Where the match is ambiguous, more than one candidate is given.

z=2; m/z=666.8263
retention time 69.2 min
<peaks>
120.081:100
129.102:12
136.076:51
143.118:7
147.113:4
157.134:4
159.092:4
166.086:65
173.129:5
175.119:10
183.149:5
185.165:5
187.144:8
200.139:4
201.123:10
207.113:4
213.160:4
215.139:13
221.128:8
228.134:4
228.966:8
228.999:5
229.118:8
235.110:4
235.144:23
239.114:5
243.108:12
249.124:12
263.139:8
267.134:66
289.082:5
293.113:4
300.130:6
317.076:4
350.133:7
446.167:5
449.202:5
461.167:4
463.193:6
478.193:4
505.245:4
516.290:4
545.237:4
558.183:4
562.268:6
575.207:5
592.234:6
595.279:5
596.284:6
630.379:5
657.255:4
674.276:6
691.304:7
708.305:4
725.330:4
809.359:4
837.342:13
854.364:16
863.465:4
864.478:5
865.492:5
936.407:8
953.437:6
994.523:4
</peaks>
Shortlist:
* YVNQGYEVITF - near certain
PTMs: none
Formula: C63H89N13O19
Theoretical neutral mass: 1331.6398 Da
Precursor mass error: -1.3 ppm
Bond coverage: 8 of 10
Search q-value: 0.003
Fragment matches:
<peaks>
120.081:100 immonium F
129.102:12 ?
136.076:51 immonium Y
143.118:7 ?
147.113:4 ?
157.134:4 ?
159.092:4 ?
166.086:65 y_1+
173.129:5 ?
175.119:10 ?
183.149:5 ?
185.165:5 internal-VI-CO
187.144:8 internal-IT-CO
200.139:4 ?
201.123:10 internal-EV-CO
207.113:4 ?
213.160:4 internal-VI
215.139:13 internal-IT
221.128:8 ?
228.134:4 ?
228.966:8 ?
228.999:5 ?
229.118:8 internal-EV
235.110:4 ?
235.144:23 a_2+
239.114:5 ?
243.108:12 internal-NQ
249.124:12 y_2-H2O+
263.139:8 b_2+
267.134:66 y_2+
289.082:5 ?
293.113:4 internal-YE
300.130:6 internal-NQG
317.076:4 ?
350.133:7 internal-GYE
446.167:5 ?
449.202:5 internal-GYEV
461.167:4 ?
463.193:6 internal-NQGY
478.193:4 internal-QGYE
505.245:4 b_4+
516.290:4 ?
545.237:4 b_5-NH3+
558.183:4 ?
562.268:6 b_5+
575.207:5 ?
592.234:6 ?
595.279:5 ?
596.284:6 ?
630.379:5 ?
657.255:4 ?
674.276:6 ?
691.304:7 ?
708.305:4 b_6-NH3+
725.330:4 b_6+
809.359:4 ?
837.342:13 b_7-NH3+
854.364:16 b_7+
863.465:4 ?
864.478:5 ?
865.492:5 ?
936.407:8 b_8-NH3+
953.437:6 b_8+
994.523:4 ?
</peaks>

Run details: Sample details: organism: Metallosphaera javensis and Candidatus Micrarchaeota ARM-1; material: whole cells; treatment: co-culture with symbiont ARM-1. Peptides were generated by digestion with trypsin. The measurements used Orbitrap Exploris 480 as the mass spectrometer and HCD for fragmentation.